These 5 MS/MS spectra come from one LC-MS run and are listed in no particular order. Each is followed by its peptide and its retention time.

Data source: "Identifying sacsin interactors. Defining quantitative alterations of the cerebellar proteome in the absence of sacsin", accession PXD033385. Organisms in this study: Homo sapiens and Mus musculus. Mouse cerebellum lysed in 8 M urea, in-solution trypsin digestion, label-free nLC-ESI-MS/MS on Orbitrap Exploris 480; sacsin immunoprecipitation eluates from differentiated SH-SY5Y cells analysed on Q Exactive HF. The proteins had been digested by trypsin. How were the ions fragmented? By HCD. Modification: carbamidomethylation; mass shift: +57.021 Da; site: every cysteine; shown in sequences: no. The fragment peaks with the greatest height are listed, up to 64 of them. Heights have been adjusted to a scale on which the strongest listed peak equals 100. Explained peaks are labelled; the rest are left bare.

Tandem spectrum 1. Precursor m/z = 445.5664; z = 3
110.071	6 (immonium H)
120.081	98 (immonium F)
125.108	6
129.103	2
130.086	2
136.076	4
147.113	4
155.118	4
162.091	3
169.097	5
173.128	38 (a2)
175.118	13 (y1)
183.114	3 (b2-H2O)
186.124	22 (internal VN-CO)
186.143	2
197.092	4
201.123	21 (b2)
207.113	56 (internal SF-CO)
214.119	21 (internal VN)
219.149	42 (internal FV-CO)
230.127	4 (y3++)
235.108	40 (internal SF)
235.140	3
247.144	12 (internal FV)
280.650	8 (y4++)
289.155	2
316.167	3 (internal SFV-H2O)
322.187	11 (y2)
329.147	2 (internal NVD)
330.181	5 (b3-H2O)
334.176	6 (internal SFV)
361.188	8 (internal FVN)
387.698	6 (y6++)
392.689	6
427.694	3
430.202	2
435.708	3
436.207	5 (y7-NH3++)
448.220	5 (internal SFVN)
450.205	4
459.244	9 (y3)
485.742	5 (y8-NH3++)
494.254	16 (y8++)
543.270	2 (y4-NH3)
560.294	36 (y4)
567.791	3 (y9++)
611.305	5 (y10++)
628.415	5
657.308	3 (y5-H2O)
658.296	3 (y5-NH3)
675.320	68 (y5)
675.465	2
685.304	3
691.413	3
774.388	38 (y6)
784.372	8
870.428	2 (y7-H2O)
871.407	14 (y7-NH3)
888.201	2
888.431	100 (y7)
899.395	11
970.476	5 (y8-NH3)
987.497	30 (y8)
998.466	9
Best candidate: LSFVNVDTHFR
How sure: 99%
RT (min): 47.1

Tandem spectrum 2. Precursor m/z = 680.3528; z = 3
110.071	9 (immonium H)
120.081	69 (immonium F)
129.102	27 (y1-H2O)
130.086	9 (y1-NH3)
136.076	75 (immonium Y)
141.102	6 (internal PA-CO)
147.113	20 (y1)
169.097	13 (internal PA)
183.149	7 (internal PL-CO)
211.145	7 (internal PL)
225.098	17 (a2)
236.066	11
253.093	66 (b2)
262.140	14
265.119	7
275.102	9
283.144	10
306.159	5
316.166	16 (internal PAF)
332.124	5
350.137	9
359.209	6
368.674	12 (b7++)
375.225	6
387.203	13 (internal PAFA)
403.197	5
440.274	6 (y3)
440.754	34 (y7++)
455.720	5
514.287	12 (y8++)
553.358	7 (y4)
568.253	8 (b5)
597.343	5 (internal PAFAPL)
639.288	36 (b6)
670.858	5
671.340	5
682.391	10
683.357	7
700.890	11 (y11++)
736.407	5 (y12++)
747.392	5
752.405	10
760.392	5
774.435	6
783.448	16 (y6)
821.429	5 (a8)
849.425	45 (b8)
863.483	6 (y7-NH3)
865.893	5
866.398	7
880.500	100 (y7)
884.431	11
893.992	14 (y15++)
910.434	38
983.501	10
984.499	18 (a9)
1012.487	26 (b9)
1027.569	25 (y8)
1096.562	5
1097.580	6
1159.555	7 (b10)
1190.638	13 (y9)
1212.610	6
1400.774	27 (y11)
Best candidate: DHPAFAPLYFPTELHRK
How sure: 99%
RT (min): 50.0

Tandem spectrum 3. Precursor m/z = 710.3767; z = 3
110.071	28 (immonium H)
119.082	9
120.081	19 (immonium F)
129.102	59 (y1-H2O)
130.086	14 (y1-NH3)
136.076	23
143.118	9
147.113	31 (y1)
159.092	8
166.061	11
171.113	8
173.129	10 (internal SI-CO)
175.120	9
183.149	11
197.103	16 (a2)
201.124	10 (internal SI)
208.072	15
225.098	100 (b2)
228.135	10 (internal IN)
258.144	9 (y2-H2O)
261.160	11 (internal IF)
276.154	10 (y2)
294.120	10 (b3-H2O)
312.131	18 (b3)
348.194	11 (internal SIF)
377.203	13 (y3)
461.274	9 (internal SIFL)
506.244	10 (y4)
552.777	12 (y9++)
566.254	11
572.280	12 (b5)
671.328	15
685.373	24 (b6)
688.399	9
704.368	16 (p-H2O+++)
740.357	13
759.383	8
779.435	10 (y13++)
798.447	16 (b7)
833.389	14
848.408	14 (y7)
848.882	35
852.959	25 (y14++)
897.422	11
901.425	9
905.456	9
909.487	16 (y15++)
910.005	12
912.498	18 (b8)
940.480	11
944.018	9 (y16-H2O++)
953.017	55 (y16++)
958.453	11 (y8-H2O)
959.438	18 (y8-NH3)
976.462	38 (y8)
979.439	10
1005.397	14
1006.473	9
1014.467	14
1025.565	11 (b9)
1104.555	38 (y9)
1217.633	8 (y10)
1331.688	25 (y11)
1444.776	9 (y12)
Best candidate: SHSIFLINIKQENVETEK
How sure: 99%
RT (min): 44.6

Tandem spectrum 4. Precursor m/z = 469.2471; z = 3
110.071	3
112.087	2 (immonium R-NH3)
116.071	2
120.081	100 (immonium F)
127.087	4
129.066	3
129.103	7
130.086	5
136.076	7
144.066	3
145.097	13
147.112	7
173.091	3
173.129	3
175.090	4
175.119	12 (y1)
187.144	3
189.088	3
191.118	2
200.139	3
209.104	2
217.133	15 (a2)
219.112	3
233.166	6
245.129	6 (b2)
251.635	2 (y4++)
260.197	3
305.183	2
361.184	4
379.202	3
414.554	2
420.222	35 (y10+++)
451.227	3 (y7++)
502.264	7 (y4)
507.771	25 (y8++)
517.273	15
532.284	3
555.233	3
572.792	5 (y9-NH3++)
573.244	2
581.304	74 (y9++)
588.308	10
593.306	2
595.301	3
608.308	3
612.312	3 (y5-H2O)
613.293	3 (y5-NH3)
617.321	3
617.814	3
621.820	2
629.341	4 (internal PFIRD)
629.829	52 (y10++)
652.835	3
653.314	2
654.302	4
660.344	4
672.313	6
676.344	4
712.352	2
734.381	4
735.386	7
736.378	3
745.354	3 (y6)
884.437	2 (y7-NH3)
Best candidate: FPFIRDQPTER
How sure: 99%
RT (min): 37.8

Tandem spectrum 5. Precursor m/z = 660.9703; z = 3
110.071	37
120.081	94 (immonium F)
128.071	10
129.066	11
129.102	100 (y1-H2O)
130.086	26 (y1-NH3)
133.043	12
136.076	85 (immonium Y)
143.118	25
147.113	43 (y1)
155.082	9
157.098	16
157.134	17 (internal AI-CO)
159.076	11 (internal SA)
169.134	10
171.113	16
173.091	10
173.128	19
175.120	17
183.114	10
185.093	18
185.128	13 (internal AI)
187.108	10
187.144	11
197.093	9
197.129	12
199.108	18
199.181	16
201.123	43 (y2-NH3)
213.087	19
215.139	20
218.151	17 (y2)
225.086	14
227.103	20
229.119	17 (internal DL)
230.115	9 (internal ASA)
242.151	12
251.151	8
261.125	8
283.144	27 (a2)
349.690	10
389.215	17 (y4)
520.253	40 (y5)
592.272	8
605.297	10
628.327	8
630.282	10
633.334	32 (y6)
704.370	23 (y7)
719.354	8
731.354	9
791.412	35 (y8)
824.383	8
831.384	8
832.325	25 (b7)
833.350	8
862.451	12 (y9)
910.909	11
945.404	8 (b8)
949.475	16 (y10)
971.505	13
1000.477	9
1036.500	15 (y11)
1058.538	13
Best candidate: YFDSFGDLSSASAIMGNAK
How sure: 99%
RT (min): 70.6